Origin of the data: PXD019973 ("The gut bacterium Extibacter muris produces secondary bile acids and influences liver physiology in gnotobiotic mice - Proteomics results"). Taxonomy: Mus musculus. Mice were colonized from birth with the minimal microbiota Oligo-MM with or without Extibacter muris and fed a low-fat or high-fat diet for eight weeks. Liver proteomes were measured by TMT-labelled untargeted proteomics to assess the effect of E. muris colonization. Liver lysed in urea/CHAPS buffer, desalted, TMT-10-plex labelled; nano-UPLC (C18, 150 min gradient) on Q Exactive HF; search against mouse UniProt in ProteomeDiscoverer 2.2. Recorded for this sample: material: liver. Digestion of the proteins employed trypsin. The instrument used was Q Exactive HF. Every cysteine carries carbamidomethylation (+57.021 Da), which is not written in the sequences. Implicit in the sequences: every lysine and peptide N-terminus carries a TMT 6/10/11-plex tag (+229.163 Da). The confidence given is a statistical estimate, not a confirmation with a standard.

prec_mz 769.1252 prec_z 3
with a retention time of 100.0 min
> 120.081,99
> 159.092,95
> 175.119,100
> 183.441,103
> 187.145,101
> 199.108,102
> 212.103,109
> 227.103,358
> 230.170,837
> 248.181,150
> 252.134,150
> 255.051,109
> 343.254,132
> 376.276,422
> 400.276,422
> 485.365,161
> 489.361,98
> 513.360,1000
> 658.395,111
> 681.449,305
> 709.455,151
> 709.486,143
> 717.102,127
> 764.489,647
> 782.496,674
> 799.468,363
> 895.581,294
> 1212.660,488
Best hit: LGIPATIVVPNTTPALTIER (0.90)
PTMs: only the fixed ones | Formula: C102[13C]4H182N25[15N]O30 | Theoretical neutral mass: 2304.3620 Da | Error: -3.6 ppm | Explained intensity: 72% | Source protein: L-serine dehydratase/L-threonine deaminase (Sds, Q8VBT2) | Position in protein: 79-98 | Taxon: Mus musculus | Order taken from the database: P4-A5, P10-T13, P14-E19
Explained peaks: y1 = 175.119, internal TP = 199.108, internal PN = 212.103, whole tag = 230.170, b1 = 343.254, b2 = 400.276, a3 = 485.365, b3 = 513.360, b5 = 681.449, b6-H2O = 764.489, b6 = 782.496, y7 = 799.468, b7 = 895.581, y11 = 1212.660